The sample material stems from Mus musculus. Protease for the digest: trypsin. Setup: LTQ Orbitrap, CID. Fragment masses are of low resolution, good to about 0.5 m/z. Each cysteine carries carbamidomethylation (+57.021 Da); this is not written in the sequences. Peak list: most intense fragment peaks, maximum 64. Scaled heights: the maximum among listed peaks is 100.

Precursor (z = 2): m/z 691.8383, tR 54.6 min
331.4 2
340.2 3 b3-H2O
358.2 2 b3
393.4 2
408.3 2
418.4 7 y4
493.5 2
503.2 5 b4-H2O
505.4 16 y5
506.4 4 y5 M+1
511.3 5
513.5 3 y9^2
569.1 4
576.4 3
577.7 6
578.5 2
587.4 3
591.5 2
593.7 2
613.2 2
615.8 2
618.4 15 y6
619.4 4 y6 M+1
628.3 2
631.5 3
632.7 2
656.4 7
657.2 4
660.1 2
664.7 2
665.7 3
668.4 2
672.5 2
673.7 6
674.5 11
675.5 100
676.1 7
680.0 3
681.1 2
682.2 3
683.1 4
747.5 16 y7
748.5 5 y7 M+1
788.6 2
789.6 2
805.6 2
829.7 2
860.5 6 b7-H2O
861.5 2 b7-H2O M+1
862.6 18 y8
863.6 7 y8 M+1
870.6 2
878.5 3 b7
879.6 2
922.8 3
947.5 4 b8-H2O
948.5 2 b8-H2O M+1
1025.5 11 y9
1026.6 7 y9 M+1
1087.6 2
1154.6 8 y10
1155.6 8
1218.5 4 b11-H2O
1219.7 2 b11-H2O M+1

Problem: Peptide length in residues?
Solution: The peptide is 12 residues long.

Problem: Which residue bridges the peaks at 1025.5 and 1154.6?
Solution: gap=129.1; residue=glutamate (E); residue mass=129.0

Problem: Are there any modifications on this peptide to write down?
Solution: No, there is none to report.

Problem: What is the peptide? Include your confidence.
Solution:
- EVEYDELSSALK	99%

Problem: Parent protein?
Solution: Cytoplasmic dynein 2 heavy chain 1 (Dync2h1, Q45VK7), residues 1933 to 1944.